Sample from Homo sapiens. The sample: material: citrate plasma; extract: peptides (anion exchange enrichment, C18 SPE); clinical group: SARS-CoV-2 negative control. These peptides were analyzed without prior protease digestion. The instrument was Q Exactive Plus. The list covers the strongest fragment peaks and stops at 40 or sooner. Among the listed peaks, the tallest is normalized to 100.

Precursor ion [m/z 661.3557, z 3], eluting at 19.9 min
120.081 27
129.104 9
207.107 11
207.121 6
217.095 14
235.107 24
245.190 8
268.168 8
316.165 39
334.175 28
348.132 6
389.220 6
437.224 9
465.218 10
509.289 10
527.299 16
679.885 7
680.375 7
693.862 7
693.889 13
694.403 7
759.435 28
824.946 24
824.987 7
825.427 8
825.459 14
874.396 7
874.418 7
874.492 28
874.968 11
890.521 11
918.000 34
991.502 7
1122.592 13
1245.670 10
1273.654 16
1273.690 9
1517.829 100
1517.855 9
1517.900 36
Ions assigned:
y2 245.190
y10 1122.592
y14 1517.855
y14^2+ 759.435
y15^2+ 824.946
y16^2+ 874.492
y17^2+ 918.000
b2 235.107
b3 334.175
b4 465.218
b9 991.502
b2-H2O 217.095
b3-H2O 316.165
a4 437.224
internal PGL 268.168
internal PGLKM 527.299
Imm-F 120.081
Best hit: FSVMPGLKMTMDKTGLLL
How sure: good, 90%
PTMs: none
Formula: C89H152N20O24S3
Monoisotopic mass: 1981.0450 Da
Intensity explained: 50%
Backbone bonds with an ion: 7 of 17
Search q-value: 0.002
Protein match: Inter-alpha-trypsin inhibitor heavy chain H4 (ITIH4, Q14624)
Stretches of unproven order: P5-K8, T10-L16